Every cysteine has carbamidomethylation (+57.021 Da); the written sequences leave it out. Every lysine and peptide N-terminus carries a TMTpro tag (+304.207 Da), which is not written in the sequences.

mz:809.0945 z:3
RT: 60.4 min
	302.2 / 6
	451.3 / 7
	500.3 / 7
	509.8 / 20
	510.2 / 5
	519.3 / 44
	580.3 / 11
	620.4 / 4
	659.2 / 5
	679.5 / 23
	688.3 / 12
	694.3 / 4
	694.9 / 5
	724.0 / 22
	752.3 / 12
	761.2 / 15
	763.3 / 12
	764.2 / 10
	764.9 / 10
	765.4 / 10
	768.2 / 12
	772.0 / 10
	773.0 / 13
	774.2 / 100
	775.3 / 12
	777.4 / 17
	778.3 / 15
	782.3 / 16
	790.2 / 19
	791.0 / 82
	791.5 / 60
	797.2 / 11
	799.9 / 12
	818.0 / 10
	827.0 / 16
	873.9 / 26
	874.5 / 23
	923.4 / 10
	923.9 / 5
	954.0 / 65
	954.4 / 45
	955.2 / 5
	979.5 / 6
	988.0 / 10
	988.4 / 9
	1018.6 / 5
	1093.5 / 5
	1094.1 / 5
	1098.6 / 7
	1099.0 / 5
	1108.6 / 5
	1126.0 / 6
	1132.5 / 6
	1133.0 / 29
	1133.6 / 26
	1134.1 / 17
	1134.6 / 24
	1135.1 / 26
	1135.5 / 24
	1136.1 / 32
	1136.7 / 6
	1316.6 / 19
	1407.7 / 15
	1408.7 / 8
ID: VDVREDGLEEGQDVEK (0.99)
Calculated mass: 2424.2629 Da | Mass error: -0.5 ppm | Bond coverage: 9 of 15 | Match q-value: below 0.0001 | From protein: Ferrous iron transport periplasmic protein EfeO, contains peptidase-M75 domain and (Frequently) cupredoxin-like domain (KY5_2273, A0A291Q6D4) | Species: Streptomyces formicae | Order not shown by the fragments: V1-D2, V3-R4, E5-D6, G7-E9, Q12-D13
Fragment assignments: 774.2 b4; 954.0 y14(2+); 519.3 b2; 873.9 b13(2+); 679.5 y3; 724.0 b10(2+); 509.8 b6(2+); 777.4 y4-NH3; 1407.7 y10; 752.3 b11(2+); 775.3 b4 iso1; 580.3 y2; 923.4 b14(2+); 988.0 b15(2+); 1408.7 y10 iso1; 451.3 y1; 979.5 y6; 1108.6 y7; 1018.6 b6

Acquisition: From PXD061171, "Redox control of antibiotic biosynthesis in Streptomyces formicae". Biological source: Streptomyces formicae. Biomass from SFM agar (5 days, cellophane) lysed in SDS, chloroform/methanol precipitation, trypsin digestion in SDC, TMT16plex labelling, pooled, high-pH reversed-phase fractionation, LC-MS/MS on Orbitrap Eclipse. Digested with trypsin. The mass spectrometer used was Orbitrap Eclipse, with CID as the fragmentation method. Low-resolution MS/MS; allow 0.5 m/z on fragment masses.